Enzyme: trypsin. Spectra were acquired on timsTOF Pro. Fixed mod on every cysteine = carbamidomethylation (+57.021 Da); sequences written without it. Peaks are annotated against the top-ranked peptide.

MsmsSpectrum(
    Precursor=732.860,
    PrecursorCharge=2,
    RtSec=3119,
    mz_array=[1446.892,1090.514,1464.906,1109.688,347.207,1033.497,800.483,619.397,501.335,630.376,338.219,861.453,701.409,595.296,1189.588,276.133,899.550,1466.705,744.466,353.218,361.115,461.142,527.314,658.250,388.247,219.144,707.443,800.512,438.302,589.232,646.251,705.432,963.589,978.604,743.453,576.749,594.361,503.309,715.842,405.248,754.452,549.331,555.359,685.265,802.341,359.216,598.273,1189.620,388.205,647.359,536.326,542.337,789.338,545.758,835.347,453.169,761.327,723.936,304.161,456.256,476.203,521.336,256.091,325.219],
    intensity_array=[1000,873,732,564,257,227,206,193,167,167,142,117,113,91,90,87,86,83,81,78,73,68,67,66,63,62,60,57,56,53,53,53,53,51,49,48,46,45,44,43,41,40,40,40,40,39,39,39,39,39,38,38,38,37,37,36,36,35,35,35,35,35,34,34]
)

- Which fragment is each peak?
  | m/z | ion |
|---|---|
| 388.247 | y3 |
| 501.335 | y4 |
| 630.376 | y5 |
| 701.409 | y6 |
| 861.453 | y7 |
| 1033.497 | y9 |
| 1090.514 | y10 |
| 545.758 | y10++ |
| 1189.588 | y11 |
| 595.296 | y11++ |
| 276.133 | b3 |
| 835.347 | b9 |
| 304.161 | int(GFV) |
| 361.115 | int(CAE) |

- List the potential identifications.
  AGFVGGDCAEILQK (confident, 99%)